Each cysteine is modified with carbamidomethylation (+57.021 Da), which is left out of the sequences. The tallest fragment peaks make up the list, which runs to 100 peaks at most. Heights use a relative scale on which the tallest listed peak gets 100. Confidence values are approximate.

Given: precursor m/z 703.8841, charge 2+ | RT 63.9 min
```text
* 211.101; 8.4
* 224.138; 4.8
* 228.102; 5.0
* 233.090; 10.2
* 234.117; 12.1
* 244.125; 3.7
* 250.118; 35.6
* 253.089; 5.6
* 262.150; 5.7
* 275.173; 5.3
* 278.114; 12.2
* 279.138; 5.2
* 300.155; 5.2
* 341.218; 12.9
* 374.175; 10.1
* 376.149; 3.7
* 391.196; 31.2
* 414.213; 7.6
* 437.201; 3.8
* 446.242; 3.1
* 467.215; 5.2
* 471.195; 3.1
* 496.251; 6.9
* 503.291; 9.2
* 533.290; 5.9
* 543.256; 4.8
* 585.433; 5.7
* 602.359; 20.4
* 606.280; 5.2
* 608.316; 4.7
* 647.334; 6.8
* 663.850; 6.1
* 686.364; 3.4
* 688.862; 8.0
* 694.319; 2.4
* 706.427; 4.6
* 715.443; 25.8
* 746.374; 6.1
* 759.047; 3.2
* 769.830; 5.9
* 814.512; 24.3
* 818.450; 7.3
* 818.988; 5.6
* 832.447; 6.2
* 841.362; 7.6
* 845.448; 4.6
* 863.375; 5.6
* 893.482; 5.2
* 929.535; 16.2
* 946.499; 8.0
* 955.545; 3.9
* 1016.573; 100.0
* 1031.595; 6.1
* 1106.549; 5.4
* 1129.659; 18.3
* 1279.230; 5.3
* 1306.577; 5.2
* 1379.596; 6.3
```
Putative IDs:
1. NYISDVIVQLSR | 0.99
Monoisotopic mass: 1405.7565 Da | Error: -2.0 ppm | Backbone bonds with an ion: 8 of 11 | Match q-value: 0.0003 | Precursor neutral mass: 1405.754 Da | Order taken from the database: N1-Y2, Q9-L10, S11-R12
Annotated peaks:
  1016.573 y9
  250.118 a2
  391.196 b3
  715.443 y6
  814.512 y7
  602.359 y5
  1129.659 y10
  929.535 y8
  341.218 internal-IVQ
  278.114 b2
  374.175 b3-NH3
  503.291 y4
  262.150 y2

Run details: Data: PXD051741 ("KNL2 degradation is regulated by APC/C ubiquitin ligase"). organism=Arabidopsis thaliana. Sample details: extract: IgG bead affinity purification, in-gel tryptic digest. The digest was prepared with trypsin. Data acquired on maXis.